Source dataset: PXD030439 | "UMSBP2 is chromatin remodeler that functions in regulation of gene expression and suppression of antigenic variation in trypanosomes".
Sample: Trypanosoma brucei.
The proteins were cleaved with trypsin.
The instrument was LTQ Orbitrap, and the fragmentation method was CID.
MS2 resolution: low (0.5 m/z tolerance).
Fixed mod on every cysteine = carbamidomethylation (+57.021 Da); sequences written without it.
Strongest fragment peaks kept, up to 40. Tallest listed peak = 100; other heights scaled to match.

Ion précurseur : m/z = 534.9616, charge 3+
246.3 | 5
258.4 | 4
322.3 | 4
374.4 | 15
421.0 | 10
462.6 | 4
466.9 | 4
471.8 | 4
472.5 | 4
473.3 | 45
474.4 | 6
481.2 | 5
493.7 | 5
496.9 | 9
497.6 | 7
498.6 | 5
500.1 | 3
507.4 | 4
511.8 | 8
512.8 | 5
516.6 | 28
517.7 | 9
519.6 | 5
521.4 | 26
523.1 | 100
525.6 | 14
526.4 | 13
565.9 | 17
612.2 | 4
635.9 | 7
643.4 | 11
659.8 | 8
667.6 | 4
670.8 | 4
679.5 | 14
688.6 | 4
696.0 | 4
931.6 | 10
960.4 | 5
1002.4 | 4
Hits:
1) KVIGVDCSTVAVQAR (secure)
Modifications: only the fixed ones; Theoretical neutral mass: 1601.8559 Da; Precursor mass error: +4.4 ppm; Share of listed intensity explained: 35%; Bond coverage: 6 of 14; From protein: type I protein arginine methyltransferase (TB927.1.4690, Q4GYA9); Residues: 78-92; Protein's organism: Trypanosoma brucei; Observed mass: 1601.863 Da; Residues the ladder does not order: K1-V2, I3-V5, D6-T9, V10-A11, A14-R15
Fragment assignments:
246.3 | 5 "y2"
258.4 | 4 "n/a"
322.3 | 4 "y6^2"
374.4 | 15 "y3"
421.0 | 10 "n/a"
462.6 | 4 "n/a"
466.9 | 4 "n/a"
471.8 | 4 "n/a"
472.5 | 4 "n/a"
473.3 | 45 "y4"
474.4 | 6 "y4 iso1"
481.2 | 5 "n/a"
493.7 | 5 "n/a"
496.9 | 9 "n/a"
497.6 | 7 "b5"
498.6 | 5 "n/a"
500.1 | 3 "n/a"
507.4 | 4 "n/a"
511.8 | 8 "n/a"
512.8 | 5 "n/a"
516.6 | 28 "n/a"
517.7 | 9 "n/a"
519.6 | 5 "n/a"
521.4 | 26 "b10-H2O^2"
523.1 | 100 "n/a"
525.6 | 14 "n/a"
526.4 | 13 "n/a"
565.9 | 17 "b11^2"
612.2 | 4 "n/a"
635.9 | 7 "n/a"
643.4 | 11 "y6"
659.8 | 8 "n/a"
667.6 | 4 "n/a"
670.8 | 4 "n/a"
679.5 | 14 "b13^2 or y13-H2O^2"
688.6 | 4 "y13^2"
696.0 | 4 "n/a"
931.6 | 10 "n/a"
960.4 | 5 "b9"
1002.4 | 4 "n/a"